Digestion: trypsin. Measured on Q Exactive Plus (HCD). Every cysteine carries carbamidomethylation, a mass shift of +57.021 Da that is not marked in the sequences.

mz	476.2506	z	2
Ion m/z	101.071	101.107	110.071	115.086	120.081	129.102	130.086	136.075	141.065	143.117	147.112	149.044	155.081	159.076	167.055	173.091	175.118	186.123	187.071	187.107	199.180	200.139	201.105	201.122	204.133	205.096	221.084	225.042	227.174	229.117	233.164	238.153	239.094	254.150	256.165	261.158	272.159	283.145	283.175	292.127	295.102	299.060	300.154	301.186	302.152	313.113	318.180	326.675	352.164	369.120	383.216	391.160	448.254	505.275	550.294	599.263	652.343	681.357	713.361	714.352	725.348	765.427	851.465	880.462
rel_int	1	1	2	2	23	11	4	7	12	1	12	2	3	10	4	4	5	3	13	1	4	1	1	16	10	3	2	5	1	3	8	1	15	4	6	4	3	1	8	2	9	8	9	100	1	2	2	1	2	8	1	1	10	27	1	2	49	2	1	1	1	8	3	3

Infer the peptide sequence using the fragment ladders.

The precursor at m/z 476.2506 with charge 2+ has a neutral mass of 950.487 Da.

y series, read from the C-terminus, beginning at water plus a proton (19.018):
y1 147.112: +128.094 = K
y2 204.133: +57.021 = G
y3 301.186: +97.053 = P
y4 448.254: +147.068 = F
y5 505.275: +57.021 = G
y6 652.343: +147.068 = F
y7 765.427: +113.084 = L/I
What is left from the last y ion to MH+: 186.07 = possibly W, or A + D, or E + G (order not shown)

b-ion series, N-terminus onward, starting at 1.007 (a proton):
b ion 187.071: +186.064 = possibly W, or A + D, or E + G (order not shown)
b ion 300.154: +113.083 = L/I

Putting the steps together: [186.064 Da]LFGFPGK. This is not a full sequence. I and L are not distinguished.

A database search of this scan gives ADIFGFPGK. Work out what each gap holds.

AD weighs 186.064, for the gap of 186.064.
Peptide mass: 950.486 Da (calculated).

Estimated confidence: firm
Fragment matches:
K immonium: 101.107
F immonium: 120.081
y1-H2O: 129.102
y1-NH3: 130.086
y1: 147.112
int PG: 155.081
a2: 159.076
y2-H2O: 186.123
b2: 187.071
y2-NH3: 187.107
int DI-CO: 201.122
y2: 204.133
int FG: 205.096
int DI: 229.117
int IF-CO: 233.164
int IF: 261.158
a3: 272.159
y3-H2O: 283.175
b3: 300.154
y3: 301.186
int IFG: 318.180
y6²⁺: 326.675
int FGF: 352.164
y7²⁺: 383.216
y4: 448.254
y5: 505.275
y6: 652.343
y7: 765.427